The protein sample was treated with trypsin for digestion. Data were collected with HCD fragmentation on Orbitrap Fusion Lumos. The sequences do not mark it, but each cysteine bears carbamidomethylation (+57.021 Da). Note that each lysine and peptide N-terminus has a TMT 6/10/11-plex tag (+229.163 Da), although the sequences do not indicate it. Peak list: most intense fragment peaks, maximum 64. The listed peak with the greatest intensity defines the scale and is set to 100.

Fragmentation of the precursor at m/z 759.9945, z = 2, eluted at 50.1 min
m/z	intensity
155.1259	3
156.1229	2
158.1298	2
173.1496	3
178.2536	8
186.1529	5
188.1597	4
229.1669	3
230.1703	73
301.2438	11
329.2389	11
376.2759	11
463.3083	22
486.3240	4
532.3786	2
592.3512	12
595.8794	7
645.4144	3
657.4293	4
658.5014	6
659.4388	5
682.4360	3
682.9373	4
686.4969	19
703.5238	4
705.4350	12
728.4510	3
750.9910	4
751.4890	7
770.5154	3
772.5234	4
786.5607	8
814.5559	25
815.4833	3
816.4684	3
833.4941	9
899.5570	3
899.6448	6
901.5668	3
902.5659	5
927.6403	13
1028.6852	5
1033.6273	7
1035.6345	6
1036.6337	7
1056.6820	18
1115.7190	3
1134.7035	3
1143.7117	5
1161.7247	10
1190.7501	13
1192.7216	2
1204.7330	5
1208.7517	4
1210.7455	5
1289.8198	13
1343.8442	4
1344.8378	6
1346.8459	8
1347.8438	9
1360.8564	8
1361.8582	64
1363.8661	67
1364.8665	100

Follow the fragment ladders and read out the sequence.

The precursor ion at m/z 759.9945 carries charge 2+, so its neutral mass is 1517.974 Da.

y series, reading in from the C-terminus, initial value water plus a proton (19.018):
y1 376.2759: +357.2581 = K(+229.16)
y2 463.3083: +87.0324 = S
y3 592.3512: +129.0429 = E
y4 705.4350: +113.0838 = L/I
y5 833.4941: +128.0591 = Q
y6 1190.7501: +357.2560 = K(+229.16)
Between the last y ion and the whole peptide (MH+): 328.23 = V with the terminal +229.16

Here is the b series, read from the N-terminus and starting from a proton (1.007):
b1 329.2389: +328.2316 = V with the terminal +229.16
b2 686.4969: +357.2580 = K(+229.16)
b3 814.5559: +128.0590 = Q
b4 927.6403: +113.0844 = L/I
b5 1056.6820: +129.0417 = E
b6 1143.7117: +87.0297 = S
From: last b ion; to: whole peptide (MH+ - H2O); difference: 357.26 = K(+229.16)

The peptide comes out as VKQIESK, calculated mass 1517.975 Da. Note that the steps do not separate L from I.

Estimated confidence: confident, 99%
Peaks accounted for: intact tag at 230.1703, b3 at 814.5559, y2 at 463.3083, b2 at 686.4969, b5 at 1056.6820, y6 at 1190.7501, b4 at 927.6403, y3 at 592.3512, y4 at 705.4350, y1 at 376.2759, b1 at 329.2389, a1 at 301.2438, y5 at 833.4941, a3 at 786.5607, y6(2+) at 595.8794, precursor-NH3(2+) at 751.4890, a4 at 899.6448, a2 at 658.5014, a5 at 1028.6852, b6 at 1143.7117, precursor-H2O(2+) at 750.9910, internal KQIE at 728.4510, y5-NH3 at 816.4684, a6 at 1115.7190, y5-H2O at 815.4833